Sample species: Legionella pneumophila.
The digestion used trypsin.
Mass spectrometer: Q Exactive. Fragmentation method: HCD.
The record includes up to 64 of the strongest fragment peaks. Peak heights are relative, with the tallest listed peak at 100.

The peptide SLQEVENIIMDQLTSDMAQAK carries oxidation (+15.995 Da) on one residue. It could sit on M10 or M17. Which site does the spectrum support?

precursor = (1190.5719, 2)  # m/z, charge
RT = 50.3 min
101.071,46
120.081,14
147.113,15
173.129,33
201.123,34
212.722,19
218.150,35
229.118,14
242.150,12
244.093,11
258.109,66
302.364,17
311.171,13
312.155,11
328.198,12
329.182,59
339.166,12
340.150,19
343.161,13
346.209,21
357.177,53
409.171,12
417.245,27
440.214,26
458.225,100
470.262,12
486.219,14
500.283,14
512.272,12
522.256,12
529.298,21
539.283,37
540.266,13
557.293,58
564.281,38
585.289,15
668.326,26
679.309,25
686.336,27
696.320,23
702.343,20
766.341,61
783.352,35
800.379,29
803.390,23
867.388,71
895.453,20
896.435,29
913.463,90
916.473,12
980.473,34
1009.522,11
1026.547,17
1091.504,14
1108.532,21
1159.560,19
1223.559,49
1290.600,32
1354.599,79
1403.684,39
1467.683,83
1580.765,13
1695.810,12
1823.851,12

Modified at M17: SLQEVENIIMDQLTSDM[+15.9949]AQAK. Placement on M17 fits y7 at 766.341, y8 at 867.388 and y11 at 1223.559; placement on M10 does not.

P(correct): 0.99
Labelled peaks: 101.071 is immonium Q, 147.113 is y1, 173.129 is a2, 201.123 is b2, 218.150 is y2, 229.118 is EV internal, 242.150 is LQ internal, 244.093 is EN internal, 258.109 is QE internal, 311.171 is b3-H2O, 312.155 is b3-NH3, 328.198 is y3-H2O, 329.182 is b3, 339.166 is QEV-H2O internal, 343.161 is VEN internal, 346.209 is y3, 357.177 is QEV internal, 417.245 is y4, 440.214 is b4-H2O, 458.225 is b4, 470.262 is LQEV internal, 486.219 is QEVE internal, 500.283 is y5-CH4SO, 529.298 is a5, 539.283 is b5-H2O, 540.266 is b5-NH3, 557.293 is b5, 564.281 is y5, 668.326 is b6-H2O, 679.309 is y6, 686.336 is b6, 702.343 is y7-CH4SO, 766.341 is y7, 783.352 is b7-NH3, 800.379 is b7, 803.390 is y8-CH4SO, 867.388 is y8, 895.453 is b8-H2O, 896.435 is b8-NH3, 913.463 is b8, 916.473 is y9-CH4SO, 980.473 is y9, 1009.522 is b9-NH3, 1026.547 is b9, 1091.504 is y10-NH3, 1108.532 is y10, 1159.560 is y11-CH4SO, 1223.559 is y11, 1290.600 is y12-CH4SO, 1354.599 is y12, 1403.684 is y13-CH4SO, 1467.683 is y13, 1580.765 is y14, 1823.851 is y16